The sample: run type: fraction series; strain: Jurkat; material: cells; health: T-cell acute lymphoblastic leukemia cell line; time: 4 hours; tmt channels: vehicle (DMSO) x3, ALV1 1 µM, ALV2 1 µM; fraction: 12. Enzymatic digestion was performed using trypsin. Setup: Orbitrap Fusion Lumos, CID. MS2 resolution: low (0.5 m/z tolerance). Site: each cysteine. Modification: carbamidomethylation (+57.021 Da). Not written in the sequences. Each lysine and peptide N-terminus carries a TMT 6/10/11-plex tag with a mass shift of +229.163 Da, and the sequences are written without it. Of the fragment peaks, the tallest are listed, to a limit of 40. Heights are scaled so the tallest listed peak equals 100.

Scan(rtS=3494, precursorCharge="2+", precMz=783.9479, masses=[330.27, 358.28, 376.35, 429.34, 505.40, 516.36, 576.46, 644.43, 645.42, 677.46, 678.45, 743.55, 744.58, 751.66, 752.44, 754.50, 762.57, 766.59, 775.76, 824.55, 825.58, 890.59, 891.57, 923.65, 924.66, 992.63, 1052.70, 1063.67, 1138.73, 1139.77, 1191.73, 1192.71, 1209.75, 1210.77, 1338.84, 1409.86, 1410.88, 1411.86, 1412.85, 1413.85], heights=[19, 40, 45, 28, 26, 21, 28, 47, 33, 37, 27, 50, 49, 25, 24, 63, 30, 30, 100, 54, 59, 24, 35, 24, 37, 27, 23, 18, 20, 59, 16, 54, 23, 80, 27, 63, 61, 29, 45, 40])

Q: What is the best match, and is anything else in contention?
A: QASQVFTAEK
Estimated probability: 99%

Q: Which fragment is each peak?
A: 376.35 -> y(1), 505.40 -> y(2), 576.46 -> y(3), 677.46 -> y(4), 824.55 -> y(5), 923.65 -> y(6), 1138.73 -> y(8), 1209.75 -> y(9), 358.28 -> b(1), 429.34 -> b(2), 516.36 -> b(3), 644.43 -> b(4), 743.55 -> b(5), 890.59 -> b(6), 1191.73 -> b(9), 330.27 -> a(1)

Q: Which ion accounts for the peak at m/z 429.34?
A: The peak at m/z 429.34 is b(2): the first 2 residues (QA), charge 1+.

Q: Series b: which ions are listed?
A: b1, b2, b3, b4, b5, b6 and b9.

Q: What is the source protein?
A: Zinc finger-containing ubiquitin peptidase 1 (ZUP1, Q96AP4), residues 567 to 576.

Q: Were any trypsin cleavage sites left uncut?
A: Count: 0.